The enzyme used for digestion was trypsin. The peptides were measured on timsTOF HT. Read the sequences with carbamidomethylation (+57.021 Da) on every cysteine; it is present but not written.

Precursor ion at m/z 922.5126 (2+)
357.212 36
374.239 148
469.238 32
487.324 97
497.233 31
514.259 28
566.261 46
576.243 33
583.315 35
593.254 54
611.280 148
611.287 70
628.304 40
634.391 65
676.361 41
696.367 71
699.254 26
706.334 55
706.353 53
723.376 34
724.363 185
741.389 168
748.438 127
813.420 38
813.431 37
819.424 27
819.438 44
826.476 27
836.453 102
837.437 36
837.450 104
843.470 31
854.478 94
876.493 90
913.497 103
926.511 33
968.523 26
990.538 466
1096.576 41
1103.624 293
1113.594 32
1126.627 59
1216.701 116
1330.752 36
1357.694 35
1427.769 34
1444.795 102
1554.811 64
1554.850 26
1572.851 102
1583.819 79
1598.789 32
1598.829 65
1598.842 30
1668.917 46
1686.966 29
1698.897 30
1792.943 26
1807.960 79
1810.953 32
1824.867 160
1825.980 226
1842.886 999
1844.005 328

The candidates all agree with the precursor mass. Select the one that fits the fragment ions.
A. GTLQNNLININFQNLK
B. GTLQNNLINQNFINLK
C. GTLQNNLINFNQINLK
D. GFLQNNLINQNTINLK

(B)

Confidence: 0.99
Assigned peaks: 357.21 (y3-17); 374.24 (y3); 487.32 (y4); 497.23 (b5-17); 514.26 (b5); 611.28 (b6-17); 628.30 (b6); 634.39 (y5); 723.38 (b7-18); 724.36 (b7-17); 741.39 (b7); 748.44 (y6); 826.48 (a8); 836.45 (b8-18); 837.45 (b8-17); 843.47 (y14^2); 854.48 (b8); 876.49 (y7); 913.50 (precursor-18^2); 968.52 (b9); 990.54 (y8); 1096.58 (b10); 1103.62 (y9); 1216.70 (y10); 1330.75 (y11); 1357.69 (b12); 1427.77 (y12-17); 1444.80 (y12); 1572.85 (y13); 1668.92 (y14-17); 1844.01 (precursor)